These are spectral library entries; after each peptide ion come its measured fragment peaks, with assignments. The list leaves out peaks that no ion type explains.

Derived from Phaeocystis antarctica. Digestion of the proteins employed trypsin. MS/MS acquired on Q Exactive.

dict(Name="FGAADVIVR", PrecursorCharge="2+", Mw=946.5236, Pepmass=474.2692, mass=np.array([72.081, 86.097, 88.039, 101.071, 120.081, 129.066, 158.092, 175.118, 177.102, 185.165, 205.097, 213.159, 276.133, 486.340, 601.364, 672.402, 743.434, 800.457]), rel=np.array([51, 100, 5, 6, 53, 3, 3, 15, 3, 5, 11, 3, 3, 6, 4, 4, 3, 5]), ion=["imm. V", "imm. L/I", "imm. D", "GA-CO internal", "imm. F", "GA internal", "y1-NH3", "y1", "a2", "VI-CO internal", "b2", "VI internal", "b3", "y4", "y5", "y6", "y7", "y8"])
P(correct): 99%

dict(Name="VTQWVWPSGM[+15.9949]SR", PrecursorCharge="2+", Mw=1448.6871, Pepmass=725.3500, mass=np.array([101.071, 158.092, 159.091, 173.128, 175.118, 183.112, 201.122, 311.170, 329.180, 414.209, 416.192, 515.257, 586.293, 650.291, 772.371, 836.365, 871.434, 935.439, 1121.510]), rel=np.array([100, 19, 54, 44, 86, 53, 60, 53, 31, 20, 23, 40, 83, 97, 92, 77, 48, 37, 19]), ion=["imm. Q", "y1-NH3", "imm. W", "a2", "y1", "b2-H2O", "b2", "b3-H2O", "b3", "QWV internal", "TQW internal", "b4", "y6-CH4SO", "y6", "y7-CH4SO", "y7", "y8-CH4SO", "y8", "y9"])
P(correct): 99%

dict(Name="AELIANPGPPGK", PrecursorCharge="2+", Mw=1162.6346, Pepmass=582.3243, mass=np.array([84.045, 84.081, 86.097, 102.055, 129.102, 130.086, 147.112, 155.081, 157.133, 173.091, 183.076, 185.127, 186.122, 199.180, 201.086, 212.103, 215.139, 227.174, 243.133, 252.132, 314.170, 398.239, 455.260, 552.313, 649.331, 737.390, 850.471]), rel=np.array([21, 20, 100, 19, 32, 11, 10, 15, 11, 35, 3, 6, 4, 20, 75, 3, 14, 4, 10, 3, 28, 29, 4, 44, 4, 19, 14]), ion=["imm. E-H2O", "imm. K-NH3", "imm. L/I", "imm. E", "y1-H2O", "y1-NH3", "y1", "PG internal", "IA-CO internal", "a2", "b2-H2O", "IA internal", "y2-H2O", "LI-CO internal", "b2", "NP internal", "EL-CO internal", "LI internal", "EL internal", "PGP internal", "b3", "y4", "y5", "y6", "y7-NH3", "y8", "y9"])
P(correct): 99%